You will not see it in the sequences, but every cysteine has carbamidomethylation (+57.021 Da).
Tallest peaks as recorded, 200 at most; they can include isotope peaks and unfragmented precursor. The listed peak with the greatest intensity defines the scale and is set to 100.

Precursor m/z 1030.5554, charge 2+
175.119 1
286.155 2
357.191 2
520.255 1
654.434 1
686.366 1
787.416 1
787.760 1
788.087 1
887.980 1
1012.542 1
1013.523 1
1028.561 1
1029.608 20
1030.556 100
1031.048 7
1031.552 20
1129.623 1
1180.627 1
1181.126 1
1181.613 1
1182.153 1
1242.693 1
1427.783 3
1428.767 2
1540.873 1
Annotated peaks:
mz,ion
1028.561,y10
1129.623,y11 +T
1242.693,y12 +L
1427.783,y14 +GQ
1540.873,y15 +L
887.980,y17++ +AY
286.155,b2 +VW
357.191,b3 +A
520.255,b4 +Y
1030.556,precursor++
Peptide: VWAYLGQLTSQGGPVKEVK
Estimated probability: 90%
Not ruled out: none close
Mods: none
Chemical formula: C95H150N24O27
Calculated mass: 2059.1102 Da
Precursor error: -6.8 ppm
Intensity explained: 66%
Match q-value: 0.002
Protein match: N-succinylarginine dihydrolase (astB, Q88EI5)
Protein positions: 337-355
Protein's organism: Pseudomonas putida
Measured neutral mass: 2059.096 Da

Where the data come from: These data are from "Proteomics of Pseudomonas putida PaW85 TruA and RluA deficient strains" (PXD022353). Material from Pseudomonas putida KT2440 was analysed. The sample: strain: PaW85 (KT2440 isogenic); material: whole cells; genotype: truA deletion; medium: M9 glucose + casamino acids; time: mid-log phase. Digestion enzyme: trypsin. Spectrometer: LTQ Orbitrap XL.